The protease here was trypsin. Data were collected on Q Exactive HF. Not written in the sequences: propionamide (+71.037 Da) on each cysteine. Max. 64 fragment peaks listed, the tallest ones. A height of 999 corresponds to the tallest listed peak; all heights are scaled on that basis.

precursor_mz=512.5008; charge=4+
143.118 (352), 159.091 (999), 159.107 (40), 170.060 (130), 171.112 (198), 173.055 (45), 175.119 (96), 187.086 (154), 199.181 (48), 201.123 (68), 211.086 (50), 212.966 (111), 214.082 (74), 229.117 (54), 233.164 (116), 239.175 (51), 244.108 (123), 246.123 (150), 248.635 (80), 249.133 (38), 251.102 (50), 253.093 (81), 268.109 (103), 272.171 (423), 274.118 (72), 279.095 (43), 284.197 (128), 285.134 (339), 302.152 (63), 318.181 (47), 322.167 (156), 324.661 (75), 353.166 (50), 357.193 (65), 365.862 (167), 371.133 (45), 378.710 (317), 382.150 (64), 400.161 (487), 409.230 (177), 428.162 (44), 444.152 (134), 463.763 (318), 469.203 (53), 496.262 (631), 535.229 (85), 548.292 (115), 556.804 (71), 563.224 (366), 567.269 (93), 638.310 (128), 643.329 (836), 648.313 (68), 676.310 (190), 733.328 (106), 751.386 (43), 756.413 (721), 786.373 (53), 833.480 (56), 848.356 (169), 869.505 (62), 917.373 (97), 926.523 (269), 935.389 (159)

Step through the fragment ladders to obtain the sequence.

At charge 4+, a precursor m/z of 512.5008 gives a neutral mass of 2045.974 Da.

y ions, from the C-terminus, starting at water plus a proton (19.018):
y1 175.119: +156.101 = R
y2 272.171: +97.052 = P
y3 409.230: +137.059 = H
y4 496.262: +87.032 = S
y5 643.329: +147.067 = F
y6 756.413: +113.084 = L/I
y7 869.505: +113.092 = L/I
y8 926.523: +57.018 = G
Subtracting the last y ion from MH+: 1120.46 = unidentified residues

b ions, from the N-terminus, starting at a proton (1.007):
b2 285.134: +284.127 = perhaps F + H (order unknown)
b3 400.161: +115.027 = D
b4 563.224: +163.063 = Y
b5 676.310: +113.086 = L/I
b6 733.328: +57.018 = G
b7 848.356: +115.028 = D
b8 935.389: +87.033 = S

The complement of y 926.523 lies 186.08 from b 935.389: W

Combined: [284.127]DYLGDSWGLLFSHPR. These steps give only the mass of each gap. Each L may be isoleucine.

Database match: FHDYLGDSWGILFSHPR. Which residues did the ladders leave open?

- FH: calculated 284.127, observed 284.127
The peptide's calculated mass is 2045.975 Da.

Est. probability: 0.99
Peak identities:
143.118 LG-CO internal
159.091 immonium W
171.112 LG internal
173.055 GD internal
175.119 y1+
244.108 WG internal
246.123 SW-CO internal
248.635 y4++
251.102 DY-CO internal
253.093 HD internal
272.171 y2+
274.118 SW internal
279.095 DY internal
284.197 GIL internal
285.134 b2+
322.167 y5++
357.193 WGI internal
378.710 y6++
382.150 b3-H2O+
400.161 b3+
409.230 y3+
463.763 y8++
496.262 y4+
535.229 a4+
548.292 y9-NH3++
556.804 y9++
563.224 b4+
643.329 y5+
648.313 a5+
676.310 b5+
733.328 b6+
756.413 y6+
848.356 b7+
869.505 y7+
917.373 b8-H2O+
926.523 y8+
935.389 b8+